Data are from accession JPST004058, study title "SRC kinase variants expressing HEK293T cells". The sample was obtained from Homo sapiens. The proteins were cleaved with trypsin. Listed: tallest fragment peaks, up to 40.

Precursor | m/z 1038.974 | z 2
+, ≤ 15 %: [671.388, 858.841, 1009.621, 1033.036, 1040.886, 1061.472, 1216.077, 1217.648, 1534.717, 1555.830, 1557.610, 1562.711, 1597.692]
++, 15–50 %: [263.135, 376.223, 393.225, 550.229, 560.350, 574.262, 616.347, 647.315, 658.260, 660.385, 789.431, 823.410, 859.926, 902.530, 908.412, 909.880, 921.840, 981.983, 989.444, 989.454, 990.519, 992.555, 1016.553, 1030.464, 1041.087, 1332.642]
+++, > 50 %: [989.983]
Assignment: VYLS[Phospho]DSDNNSLETGEILK (prob. 90%) or VYLSDS[Phospho]DNNSLETGEILK (prob. 5%)
Elemental formula: C85H138N21O37P; Calculated mass: 2075.9300 Da; Explained intensity: 44%; Cleavages seen: 10 of 17; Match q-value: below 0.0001; Species: Homo sapiens; Observed mass: 2075.933 Da
Assignments (first sequence): 660.385 (y6+); 789.431 (y7+); 902.530 (y8+); 1217.648 (y11+); 1332.642 (y12+); 1534.717 (y14+); 989.444 (y17++); 263.135 (b2+); 376.223 (b3+); 658.260 (b5+); 647.315 (b6-H3PO4+); 1557.610 (b14-H2O+); 989.983 (precursor-H3PO4++); 1030.464 (precursor-NH3++)